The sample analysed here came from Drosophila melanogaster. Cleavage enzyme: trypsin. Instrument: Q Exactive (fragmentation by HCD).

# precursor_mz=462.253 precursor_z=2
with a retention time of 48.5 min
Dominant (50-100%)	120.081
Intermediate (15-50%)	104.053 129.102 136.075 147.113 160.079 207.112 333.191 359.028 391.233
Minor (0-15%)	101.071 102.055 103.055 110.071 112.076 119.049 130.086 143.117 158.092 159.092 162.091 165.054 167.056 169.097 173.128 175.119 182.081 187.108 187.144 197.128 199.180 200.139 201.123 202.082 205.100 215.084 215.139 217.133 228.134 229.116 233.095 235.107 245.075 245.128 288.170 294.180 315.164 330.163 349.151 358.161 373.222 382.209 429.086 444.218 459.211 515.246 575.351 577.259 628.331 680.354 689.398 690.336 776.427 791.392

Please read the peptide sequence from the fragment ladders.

Since the precursor at m/z 462.253 has charge 2+, its neutral mass is 922.491 Da.

y ladder as read from the C-terminus, with water plus a proton (19.018) as the base:
y1 147.113: +128.095 = K
y2 294.180: +147.067 = F
y3 391.233: +97.053 = P
y5 575.351: +184.118 = possibly A + L/I (order not shown)
y6 689.398: +114.047 = N
y7 776.427: +87.029 = S
Gap from the last y ion to MH+: 147.07 = F

b ladder, read from the N-terminal end, beginning with a proton (1.007):
b2 235.107: +234.100 = possibly A + Y, or F + S, or H + P (order not shown)
b3 349.151: +114.044 = N

Combined: FSN<gap 184.118>PFK. These steps give only the mass of each gap.

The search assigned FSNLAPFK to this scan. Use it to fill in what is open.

184.118: LA, 184.121 by calculation
Whole peptide: calculated 922.491 Da, measured 922.491.

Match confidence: 99%
Interpreted peaks:
imm F: 120.081
y3: 391.233
y1-H2O: 129.102
y1: 147.113
a2: 207.112
y1-NH3: 130.086
y7: 776.427
y2: 294.180
b2: 235.107
y6: 689.398
SNL internal: 315.164
b4-H2O: 444.218
y5: 575.351
y3-H2O: 373.222
b3: 349.151